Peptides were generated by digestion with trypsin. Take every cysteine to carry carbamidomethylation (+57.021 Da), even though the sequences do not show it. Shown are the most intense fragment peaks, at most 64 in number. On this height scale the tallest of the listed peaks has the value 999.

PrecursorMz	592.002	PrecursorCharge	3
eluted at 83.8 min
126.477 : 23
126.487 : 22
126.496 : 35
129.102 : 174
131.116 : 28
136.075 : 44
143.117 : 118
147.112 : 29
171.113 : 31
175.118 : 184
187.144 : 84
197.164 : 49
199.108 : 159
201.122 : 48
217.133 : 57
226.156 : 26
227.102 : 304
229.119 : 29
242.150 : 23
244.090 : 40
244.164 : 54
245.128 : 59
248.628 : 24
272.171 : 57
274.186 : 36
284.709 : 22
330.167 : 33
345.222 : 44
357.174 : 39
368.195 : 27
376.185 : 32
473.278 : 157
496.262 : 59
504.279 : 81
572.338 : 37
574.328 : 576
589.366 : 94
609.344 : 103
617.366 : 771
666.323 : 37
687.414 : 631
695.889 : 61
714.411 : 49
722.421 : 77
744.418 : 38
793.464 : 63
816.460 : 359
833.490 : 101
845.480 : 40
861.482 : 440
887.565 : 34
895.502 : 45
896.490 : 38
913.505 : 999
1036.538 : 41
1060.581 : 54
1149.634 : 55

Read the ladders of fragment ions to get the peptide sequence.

Charge 3+ and m/z 592.002 put the neutral mass of the precursor at 1772.984 Da.

y series, read from the C-terminus, beginning at water plus a proton (19.018):
y1 175.118: +156.100 = R
y2 274.186: +99.068 = V
y3 345.222: +71.036 = A
y4 473.278: +128.056 = Q
y5 574.328: +101.050 = T
y6 687.414: +113.086 = L/I
y7 816.460: +129.046 = E
y8 913.505: +97.045 = P
y9 1060.581: +147.076 = F
Subtracting the last y ion from MH+: 713.41 = an unresolved gap

Here is the b series, read from the N-terminus and starting from a proton (1.007):
b ion 504.279: +503.272 = an unresolved gap
b ion 617.366: +113.087 = L/I
b ion 714.411: +97.045 = P
b ion 861.482: +147.071 = F

Reading, N- to C-terminus: <503.272>LPFPELTQAVR (unresolved stretches are given as masses). Any L could be I.

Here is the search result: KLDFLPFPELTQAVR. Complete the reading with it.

KLDF weighs 503.274, for the gap of 503.272.
Peptide mass: 1772.983 Da (calculated).

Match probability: 99%
Peak labels: internal-AV-CO at 143.117; internal-AV at 171.113; y1 at 175.118; internal-PE-CO at 199.108; internal-LD-CO at 201.122; internal-PF-CO at 217.133; internal-PE at 227.102; internal-LD at 229.119; internal-PF at 245.128; y2 at 274.186; y3 at 345.222; internal-LDF at 376.185; y4 at 473.278; b4 at 504.279; y5 at 574.328; a5 at 589.366; b5 at 617.366; y6 at 687.414; b6 at 714.411; y7 at 816.460; a7 at 833.490; b7 at 861.482; y8-H2O at 895.502; y8-NH3 at 896.490; y8 at 913.505; y9 at 1060.581